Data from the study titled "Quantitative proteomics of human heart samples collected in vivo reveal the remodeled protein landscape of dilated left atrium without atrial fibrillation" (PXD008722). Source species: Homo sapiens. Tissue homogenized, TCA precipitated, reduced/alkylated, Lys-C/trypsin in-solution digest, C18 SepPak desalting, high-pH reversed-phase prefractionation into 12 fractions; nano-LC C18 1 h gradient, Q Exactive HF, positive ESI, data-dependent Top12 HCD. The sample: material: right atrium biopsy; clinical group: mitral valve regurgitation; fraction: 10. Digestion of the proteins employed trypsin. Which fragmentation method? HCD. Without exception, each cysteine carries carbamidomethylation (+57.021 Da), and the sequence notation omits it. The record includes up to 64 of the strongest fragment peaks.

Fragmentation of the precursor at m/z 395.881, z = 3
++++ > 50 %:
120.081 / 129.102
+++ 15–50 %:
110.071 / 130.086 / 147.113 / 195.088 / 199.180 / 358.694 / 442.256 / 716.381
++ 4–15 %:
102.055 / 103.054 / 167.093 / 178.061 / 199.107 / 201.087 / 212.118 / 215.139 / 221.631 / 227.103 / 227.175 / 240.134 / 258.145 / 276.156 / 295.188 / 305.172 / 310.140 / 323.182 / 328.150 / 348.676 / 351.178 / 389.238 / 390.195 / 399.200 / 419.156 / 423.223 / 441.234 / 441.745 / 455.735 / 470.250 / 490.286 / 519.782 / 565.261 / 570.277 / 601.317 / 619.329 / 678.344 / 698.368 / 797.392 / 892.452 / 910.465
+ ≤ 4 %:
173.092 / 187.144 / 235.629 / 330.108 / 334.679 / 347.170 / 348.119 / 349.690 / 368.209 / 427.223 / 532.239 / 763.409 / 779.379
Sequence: FKGHPETLEK [confident]
PTMs: none
Molecular formula: C54H84N14O16
Intensity explained: 79%
Backbone bonds with an ion: 8 of 9
From protein: Myoglobin (MB, P02144)
Protein's organism: Homo sapiens
Peptide ends: one end was not made by the enzyme
Annotated peaks: {"147.11": "y(1)", "276.16": "y(2)", "389.24": "y(3)", "490.29": "y(4)", "619.33": "y(5)", "716.38": "y(6)", "358.69": "y(6)^2", "427.22": "y(7)^2", "519.78": "y(9)^2", "470.25": "b(4)", "235.63": "b(4)^2", "348.68": "b(6)^2", "797.39": "b(7)", "399.20": "b(7)^2", "129.10": "y(1)-H2O", "130.09": "y(1)-NH3", "258.15": "y(2)-H2O", "601.32": "y(5)-H2O", "698.37": "y(6)-H2O", "349.69": "y(6)-H2O^2", "779.38": "b(7)-H2O", "390.20": "b(7)-H2O^2", "442.26": "a(4)", "167.09": "internal-GH-CO", "187.14": "internal-TL-CO", "195.09": "internal-GH", "199.11": "internal-PE-CO", "215.14": "internal-TL", "227.10": "internal-PE", "310.14": "internal-PET-H2O", "323.18": "internal-KGH", "328.15": "internal-PET", "441.23": "internal-PETL", "570.28": "internal-PETLE", "102.06": "imm(E)", "110.07": "imm(H)", "120.08": "imm(F)"}